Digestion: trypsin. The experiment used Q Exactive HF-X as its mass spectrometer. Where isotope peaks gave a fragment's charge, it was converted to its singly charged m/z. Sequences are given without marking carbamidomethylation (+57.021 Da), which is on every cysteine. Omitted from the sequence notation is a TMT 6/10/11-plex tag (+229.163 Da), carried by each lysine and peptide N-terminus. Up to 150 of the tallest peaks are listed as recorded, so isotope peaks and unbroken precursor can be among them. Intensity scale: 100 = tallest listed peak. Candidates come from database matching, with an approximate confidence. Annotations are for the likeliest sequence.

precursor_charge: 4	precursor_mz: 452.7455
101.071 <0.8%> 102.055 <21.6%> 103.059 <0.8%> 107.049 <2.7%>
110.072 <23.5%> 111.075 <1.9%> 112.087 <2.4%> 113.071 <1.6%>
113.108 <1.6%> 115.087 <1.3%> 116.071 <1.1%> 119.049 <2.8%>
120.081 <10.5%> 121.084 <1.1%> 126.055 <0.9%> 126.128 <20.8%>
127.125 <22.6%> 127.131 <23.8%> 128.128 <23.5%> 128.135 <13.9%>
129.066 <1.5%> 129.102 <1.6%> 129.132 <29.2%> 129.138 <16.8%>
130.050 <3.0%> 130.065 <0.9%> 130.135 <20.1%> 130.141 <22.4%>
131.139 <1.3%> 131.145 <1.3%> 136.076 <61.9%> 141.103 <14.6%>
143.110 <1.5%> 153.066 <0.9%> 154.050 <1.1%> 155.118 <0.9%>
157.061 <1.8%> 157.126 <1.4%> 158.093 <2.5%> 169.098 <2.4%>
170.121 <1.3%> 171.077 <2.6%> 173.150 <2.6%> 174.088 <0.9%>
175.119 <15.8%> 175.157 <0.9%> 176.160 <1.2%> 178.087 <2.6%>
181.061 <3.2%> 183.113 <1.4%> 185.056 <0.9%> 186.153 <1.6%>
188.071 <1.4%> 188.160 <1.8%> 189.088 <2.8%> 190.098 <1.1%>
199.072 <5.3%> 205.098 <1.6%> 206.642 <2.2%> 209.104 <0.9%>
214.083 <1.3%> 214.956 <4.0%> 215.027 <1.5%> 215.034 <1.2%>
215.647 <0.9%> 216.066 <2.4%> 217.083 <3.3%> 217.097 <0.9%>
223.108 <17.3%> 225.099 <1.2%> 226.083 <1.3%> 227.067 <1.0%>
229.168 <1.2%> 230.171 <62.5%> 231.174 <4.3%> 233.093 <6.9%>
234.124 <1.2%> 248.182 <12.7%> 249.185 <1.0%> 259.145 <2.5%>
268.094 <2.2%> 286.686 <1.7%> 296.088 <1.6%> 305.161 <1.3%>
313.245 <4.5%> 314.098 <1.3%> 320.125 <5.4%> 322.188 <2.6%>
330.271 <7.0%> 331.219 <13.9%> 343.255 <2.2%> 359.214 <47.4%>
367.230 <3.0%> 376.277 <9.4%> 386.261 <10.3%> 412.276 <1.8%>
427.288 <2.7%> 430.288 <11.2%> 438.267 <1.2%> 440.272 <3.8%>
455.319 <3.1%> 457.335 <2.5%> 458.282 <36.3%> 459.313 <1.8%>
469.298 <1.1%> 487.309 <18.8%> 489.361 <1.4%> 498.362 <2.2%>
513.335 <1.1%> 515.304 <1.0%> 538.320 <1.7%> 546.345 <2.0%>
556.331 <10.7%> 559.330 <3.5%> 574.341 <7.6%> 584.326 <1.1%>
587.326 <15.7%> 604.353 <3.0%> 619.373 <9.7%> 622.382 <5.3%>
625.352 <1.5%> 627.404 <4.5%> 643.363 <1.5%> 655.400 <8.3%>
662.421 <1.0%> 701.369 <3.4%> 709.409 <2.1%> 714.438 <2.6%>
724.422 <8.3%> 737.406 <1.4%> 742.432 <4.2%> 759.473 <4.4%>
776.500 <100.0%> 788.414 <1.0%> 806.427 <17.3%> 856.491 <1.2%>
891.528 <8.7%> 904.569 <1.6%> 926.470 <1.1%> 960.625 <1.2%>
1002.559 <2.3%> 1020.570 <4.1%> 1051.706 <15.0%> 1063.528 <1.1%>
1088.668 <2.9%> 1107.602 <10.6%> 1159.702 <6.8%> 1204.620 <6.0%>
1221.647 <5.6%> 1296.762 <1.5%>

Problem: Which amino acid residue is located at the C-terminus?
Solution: R, arginine.

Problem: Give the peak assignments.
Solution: y(1) = 175.119 | y(2) = 322.188 | y(4) = 776.500 | y(5) = 891.528 | y(6) = 1020.570 | y(7) = 1107.602 | y(8) = 1221.647 | b(1) = 359.214 | b(2) = 458.282 | b(3) = 587.326 | b(4) = 701.369 | y(1)-NH3 = 158.093 | y(2)-NH3 = 305.161 | y(3)-NH3 = 662.421 | y(4)-NH3 = 759.473 | y(6)-H2O = 1002.559 | y(8)-NH3 = 1204.620 | b(2)-H2O = 440.272 | a(1) = 331.219 | a(2) = 430.288 | a(3) = 559.330 | imm. E = 102.055 | imm. R-NH3 = 112.087 | imm. F = 120.081 | tag ion = 230.171 | reporter ion = 126.128 | reporter ion = 127.125 | reporter ion = 127.131 | reporter ion = 128.128 | reporter ion = 128.135 | reporter ion = 129.132 | reporter ion = 129.138 | reporter ion = 130.135 | reporter ion = 130.141 | reporter ion = 131.139 | reporter ion = 131.145 | imm. E isotope = 103.059 | imm. F isotope = 121.084 | tag ion isotope = 231.174

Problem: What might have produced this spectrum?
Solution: EVENSEDPKFR
Probability correct: 99%

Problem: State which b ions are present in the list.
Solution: b1, b2, b3 and b4.